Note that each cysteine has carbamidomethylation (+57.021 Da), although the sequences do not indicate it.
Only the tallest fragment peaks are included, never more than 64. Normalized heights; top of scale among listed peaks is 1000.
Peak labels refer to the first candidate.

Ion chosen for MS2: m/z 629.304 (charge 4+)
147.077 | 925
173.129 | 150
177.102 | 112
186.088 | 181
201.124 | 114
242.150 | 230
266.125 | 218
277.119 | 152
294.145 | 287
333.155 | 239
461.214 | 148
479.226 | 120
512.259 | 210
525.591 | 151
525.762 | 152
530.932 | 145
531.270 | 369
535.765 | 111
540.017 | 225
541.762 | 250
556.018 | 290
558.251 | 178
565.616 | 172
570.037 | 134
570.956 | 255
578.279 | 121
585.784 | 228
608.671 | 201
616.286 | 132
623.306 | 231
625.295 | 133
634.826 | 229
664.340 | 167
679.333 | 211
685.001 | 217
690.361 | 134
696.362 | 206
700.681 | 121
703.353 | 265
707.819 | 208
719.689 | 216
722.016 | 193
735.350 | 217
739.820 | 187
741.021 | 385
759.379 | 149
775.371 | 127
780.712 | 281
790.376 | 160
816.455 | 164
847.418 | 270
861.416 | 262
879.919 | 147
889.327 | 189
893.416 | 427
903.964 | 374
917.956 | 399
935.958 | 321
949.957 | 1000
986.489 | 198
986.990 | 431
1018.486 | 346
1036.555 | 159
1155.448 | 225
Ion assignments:
147.077  y1
294.145  y2
479.226  y4
616.286  y5
1036.555  y9
889.327  b7
739.820  b11(2+)
558.251  b13(3+)
893.416  b14(2+)
949.957  b15(2+)
1018.486  b16(2+)
679.333  b16(3+)
722.016  b17(3+)
741.021  b18(3+)
277.119  y2-NH3
333.155  y3-H2O
461.214  y4-H2O
531.270  int RYNP
Candidate: [Gln->pyro-Glu]-QEM[Oxidation]EKEDRRYNPPIIHQGFQ - probable
Molecular formula: C109H164N32O35S; Calculated mass: 2513.1758 Da; Explained intensity: 37%; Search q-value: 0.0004; Protein match: C-C motif chemokine 6 (Ccl6, P27784); Position in protein: 25-44; Organism: Mus musculus

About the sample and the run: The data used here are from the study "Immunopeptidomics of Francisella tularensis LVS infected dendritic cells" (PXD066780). Digestion: none; peptides measured without protease treatment. Instrument | Q Exactive.